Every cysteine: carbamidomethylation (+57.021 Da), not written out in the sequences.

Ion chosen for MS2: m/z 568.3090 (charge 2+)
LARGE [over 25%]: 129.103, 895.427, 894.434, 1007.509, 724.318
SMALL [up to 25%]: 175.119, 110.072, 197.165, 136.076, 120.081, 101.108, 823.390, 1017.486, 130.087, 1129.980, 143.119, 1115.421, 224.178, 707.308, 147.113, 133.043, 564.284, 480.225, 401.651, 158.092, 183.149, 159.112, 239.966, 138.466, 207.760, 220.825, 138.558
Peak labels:
175.119: y1
564.284: y4
724.318: y5
823.390: y6
894.434: y7
1007.509: y8
158.092: y1-NH3
224.178: b2-H2O
101.108: a1
120.081: F immonium
133.043: C(cam) immonium
Matches:
* KLAVCFQNR 99%
Modified residues: only the fixed ones
Bond coverage: 6 of 8
Precursor neutral mass: 1134.603 Da
Residues whose order the peaks leave open: F6-N8

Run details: Digest: trypsin. Measured on Q Exactive.